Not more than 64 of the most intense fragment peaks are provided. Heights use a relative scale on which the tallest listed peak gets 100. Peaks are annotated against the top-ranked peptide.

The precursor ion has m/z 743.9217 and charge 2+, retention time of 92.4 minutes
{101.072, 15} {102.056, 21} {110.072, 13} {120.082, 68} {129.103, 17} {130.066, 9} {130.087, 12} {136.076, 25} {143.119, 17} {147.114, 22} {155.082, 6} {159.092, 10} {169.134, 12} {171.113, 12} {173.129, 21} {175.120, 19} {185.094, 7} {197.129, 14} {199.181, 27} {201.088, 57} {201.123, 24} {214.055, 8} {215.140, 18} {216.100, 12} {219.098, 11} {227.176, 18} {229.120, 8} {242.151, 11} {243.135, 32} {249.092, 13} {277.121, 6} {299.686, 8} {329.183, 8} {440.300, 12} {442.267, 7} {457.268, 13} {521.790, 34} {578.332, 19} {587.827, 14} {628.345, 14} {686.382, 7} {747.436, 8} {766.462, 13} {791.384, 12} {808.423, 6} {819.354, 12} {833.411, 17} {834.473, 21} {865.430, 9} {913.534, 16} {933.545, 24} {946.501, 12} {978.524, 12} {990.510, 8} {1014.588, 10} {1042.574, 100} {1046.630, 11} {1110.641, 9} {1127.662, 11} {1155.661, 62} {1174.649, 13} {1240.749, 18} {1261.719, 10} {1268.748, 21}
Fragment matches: 102.056 -> Imm-E; 120.082 -> Imm-F; 143.119 -> a2; 171.113 -> b2; 201.088 -> y2-H2O; 219.098 -> y2; 440.300 -> b4; 457.268 -> b9^2; 521.790 -> b10^2; 578.332 -> b11^2; 766.462 -> b8; 913.534 -> b9; 1042.574 -> b10; 1127.662 -> a11; 1155.661 -> b11; 1240.749 -> a12; 1268.748 -> b12
Top hit: GIIRPGTAFELLEA
Reliability: very strong, 99%
Modifications: none
Mass error: +6.5 ppm
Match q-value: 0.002
Species: Homo sapiens
Termini: one end was not made by the enzyme

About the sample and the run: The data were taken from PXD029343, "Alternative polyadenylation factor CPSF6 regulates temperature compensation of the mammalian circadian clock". Species sampled: Homo sapiens. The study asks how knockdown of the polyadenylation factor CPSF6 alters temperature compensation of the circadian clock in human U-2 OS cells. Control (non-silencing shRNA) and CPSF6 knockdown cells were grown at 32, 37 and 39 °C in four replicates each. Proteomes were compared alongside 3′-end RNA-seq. Conditions of this sample: strain: U-2 OS; material: cells. The peptides result from digestion with trypsin. Instrument: Q Exactive HF; fragmentation: HCD.